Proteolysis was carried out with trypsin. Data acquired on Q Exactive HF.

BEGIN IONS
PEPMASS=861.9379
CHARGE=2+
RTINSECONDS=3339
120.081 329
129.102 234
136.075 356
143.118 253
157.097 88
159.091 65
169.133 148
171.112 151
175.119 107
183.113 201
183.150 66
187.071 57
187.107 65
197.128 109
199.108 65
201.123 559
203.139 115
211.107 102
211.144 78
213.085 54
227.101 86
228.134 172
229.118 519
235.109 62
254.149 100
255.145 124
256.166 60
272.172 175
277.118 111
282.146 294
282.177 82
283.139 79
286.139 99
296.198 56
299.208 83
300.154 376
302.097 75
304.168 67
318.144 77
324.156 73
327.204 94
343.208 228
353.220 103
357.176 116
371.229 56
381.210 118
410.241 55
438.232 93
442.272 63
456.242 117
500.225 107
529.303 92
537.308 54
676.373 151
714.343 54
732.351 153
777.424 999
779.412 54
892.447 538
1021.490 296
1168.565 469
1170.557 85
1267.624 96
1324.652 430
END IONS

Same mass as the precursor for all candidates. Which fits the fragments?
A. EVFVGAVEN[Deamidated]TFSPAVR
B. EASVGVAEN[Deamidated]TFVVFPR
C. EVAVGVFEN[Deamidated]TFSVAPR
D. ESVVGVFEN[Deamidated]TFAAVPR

EVAVGVFEN[Deamidated]TFSVAPR, labeled C.

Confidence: 99%
Labelled peaks: 777.424: y7, 201.123: a2, 892.447: y8, 229.118: b2, 1168.565: y10, 1324.652: y12, 300.154: b3, 120.081: Imm-F, 1021.490: y9, 282.146: b3-H2O, 143.118: int(VA-CO), 129.102: int(VG-CO), 343.208: y3, 272.172: y2, 228.134: int(AVG), 676.373: y6, 171.112: int(VA), 255.145: y2-NH3, 381.210: b4-H2O, 456.242: b5, 277.118: int(FE), 175.119: y1, 211.107: b2-H2O, 1267.624: y11, 327.204: int(VAVG), 438.232: b5-H2O, 529.303: y5, 157.097: int(VG), 187.107: int(SV), 442.272: y4, 235.109: int(FS), 256.166: int(VGV), 537.308: b6-H2O